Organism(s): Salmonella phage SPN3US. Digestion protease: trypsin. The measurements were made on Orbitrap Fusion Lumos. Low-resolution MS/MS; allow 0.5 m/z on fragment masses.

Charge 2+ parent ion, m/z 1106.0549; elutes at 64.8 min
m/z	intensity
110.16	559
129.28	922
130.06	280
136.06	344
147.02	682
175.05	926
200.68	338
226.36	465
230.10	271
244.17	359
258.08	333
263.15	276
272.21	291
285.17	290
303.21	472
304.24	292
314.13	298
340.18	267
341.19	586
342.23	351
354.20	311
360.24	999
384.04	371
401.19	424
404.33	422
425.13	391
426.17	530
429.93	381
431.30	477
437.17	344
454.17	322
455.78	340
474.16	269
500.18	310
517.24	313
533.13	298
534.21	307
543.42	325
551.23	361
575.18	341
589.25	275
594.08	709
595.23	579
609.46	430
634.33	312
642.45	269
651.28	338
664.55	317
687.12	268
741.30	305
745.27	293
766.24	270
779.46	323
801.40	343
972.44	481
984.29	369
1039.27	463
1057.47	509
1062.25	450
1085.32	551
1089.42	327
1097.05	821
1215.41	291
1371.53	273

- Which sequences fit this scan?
  1) RFNVNNNIISAQMDYAGGVK [confident]

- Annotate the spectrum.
  imm(Y) at 136.06; y1 at 147.02; y3-H2O at 285.17; y3 at 303.21; y4 at 360.24; b3-NH3 at 401.19; y5 at 431.30; b4-NH3 at 500.18; b4 at 517.24; y6 at 594.08; b6 at 745.27; b8 at 972.44; y10 at 1039.27; b9 at 1085.32; prec-H2O 2+ at 1097.05; b12 at 1371.53

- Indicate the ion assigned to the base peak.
  The annotation at m/z 360.24 is y4, which stands for the last 4 residues (GGVK), charge 1+.

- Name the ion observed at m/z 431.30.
  Identity of m/z 431.30: y5 - the last 5 residues (AGGVK), charge 1+.

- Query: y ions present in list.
  y1, y3, y4, y5, y6 and y10.

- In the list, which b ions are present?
  b4, b6, b8, b9 and b12.